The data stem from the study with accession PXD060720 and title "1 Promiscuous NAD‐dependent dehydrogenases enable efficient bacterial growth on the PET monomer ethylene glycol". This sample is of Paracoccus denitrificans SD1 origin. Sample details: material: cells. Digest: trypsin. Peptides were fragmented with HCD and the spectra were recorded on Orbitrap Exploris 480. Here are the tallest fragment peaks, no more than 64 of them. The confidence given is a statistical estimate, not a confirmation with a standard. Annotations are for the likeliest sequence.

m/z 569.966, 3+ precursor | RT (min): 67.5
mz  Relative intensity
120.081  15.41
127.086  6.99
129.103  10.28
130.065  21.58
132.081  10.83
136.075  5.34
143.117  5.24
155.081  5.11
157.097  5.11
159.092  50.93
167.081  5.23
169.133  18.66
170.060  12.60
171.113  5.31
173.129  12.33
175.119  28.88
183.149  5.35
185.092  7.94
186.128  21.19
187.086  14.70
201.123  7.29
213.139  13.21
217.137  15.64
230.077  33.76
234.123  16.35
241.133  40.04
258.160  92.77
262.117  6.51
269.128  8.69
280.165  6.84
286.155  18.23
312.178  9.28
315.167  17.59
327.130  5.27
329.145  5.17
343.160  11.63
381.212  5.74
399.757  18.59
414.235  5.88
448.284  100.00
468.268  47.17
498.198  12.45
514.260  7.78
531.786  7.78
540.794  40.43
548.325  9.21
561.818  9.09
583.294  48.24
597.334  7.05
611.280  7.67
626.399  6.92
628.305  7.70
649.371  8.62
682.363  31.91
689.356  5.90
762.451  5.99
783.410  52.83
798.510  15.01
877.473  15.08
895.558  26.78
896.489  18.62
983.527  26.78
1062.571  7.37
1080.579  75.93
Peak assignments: y1 = 175.119 | y2 = 312.178 | y4 = 468.268 | y5 = 583.294 | y6 = 682.363 | y7 = 783.410 | y8 = 896.489 | y9 = 983.527 | y10 = 1080.579 | y10++ = 540.794 | y11++ = 597.334 | b2 = 286.155 | b6 = 628.305 | y10-H2O = 1062.571 | y10-H2O++ = 531.786 | a2 = 258.160 | internal VG-CO = 129.103 | internal VG = 157.097 | internal PS-H2O = 167.081 | internal SL-CO = 173.129 | internal PS = 185.092 | internal SL = 201.123 | internal GGD = 230.077 | internal VGGD = 329.145 | internal GGDL = 343.160 | Imm-W = 159.092
What it could be: {"WVGGDLPSLTVDGVHR": "99%"}
PTMs: none
Intensity explained: 55%
Bond coverage: 11 of 15
Order not fixed by the main ion series: W1-V2, G3-D5, G13-V14